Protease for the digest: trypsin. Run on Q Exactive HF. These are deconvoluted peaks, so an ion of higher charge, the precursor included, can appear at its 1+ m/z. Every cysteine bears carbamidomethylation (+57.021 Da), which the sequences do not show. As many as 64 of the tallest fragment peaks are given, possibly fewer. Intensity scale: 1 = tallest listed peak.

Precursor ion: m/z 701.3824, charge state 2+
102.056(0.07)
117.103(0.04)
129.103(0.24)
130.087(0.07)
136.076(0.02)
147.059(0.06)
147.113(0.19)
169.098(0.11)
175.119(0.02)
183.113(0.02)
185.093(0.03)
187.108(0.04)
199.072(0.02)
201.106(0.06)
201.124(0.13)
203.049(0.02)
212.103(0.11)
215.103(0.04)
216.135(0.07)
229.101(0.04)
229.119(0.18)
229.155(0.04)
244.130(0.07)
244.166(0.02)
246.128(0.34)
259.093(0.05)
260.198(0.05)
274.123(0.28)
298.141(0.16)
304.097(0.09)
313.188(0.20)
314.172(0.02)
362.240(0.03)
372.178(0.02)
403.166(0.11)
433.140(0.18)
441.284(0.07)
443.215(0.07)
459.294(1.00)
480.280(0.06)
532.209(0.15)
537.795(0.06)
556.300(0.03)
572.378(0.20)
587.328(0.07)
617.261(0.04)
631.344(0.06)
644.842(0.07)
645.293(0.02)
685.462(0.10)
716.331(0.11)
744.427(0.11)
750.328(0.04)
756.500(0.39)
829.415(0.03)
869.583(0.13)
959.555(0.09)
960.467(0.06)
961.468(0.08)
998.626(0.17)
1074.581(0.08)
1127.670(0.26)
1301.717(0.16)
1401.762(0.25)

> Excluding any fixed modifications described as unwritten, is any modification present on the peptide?
No modification to report.

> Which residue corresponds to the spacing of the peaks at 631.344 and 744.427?
Observed difference: 113.083. Matching residue: leucine or isoleucine (L/I). Residue mass: 113.084.

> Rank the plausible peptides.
{"LDVDSKLNEQLK": "99%"}

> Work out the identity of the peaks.
immonium E (102.056) | y1-H2O (129.103) | y1-NH3 (130.087) | y1 (147.113) | a2 (201.124) | b2 (229.119) | y2 (260.198) | b4 (443.215) | y8++ (480.280) | y9++ (537.795) | y10++ (587.328) | y5 (631.344) | y11++ (644.842) | y6 (744.427) | y8 (959.555) | y9 (1074.581) | parent (1401.762)

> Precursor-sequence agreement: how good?
The deviation from the calculated m/z of 701.3828 is -0.6 ppm.

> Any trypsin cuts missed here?
Cleavage was missed after K6, for a total of 1.

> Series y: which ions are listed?
y1, y2, y5, y6, y8, y9, y10 and y11.

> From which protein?
ATP-dependent RNA helicase DDX54 (Ddx54, Q8K4L0), residues 300 to 311.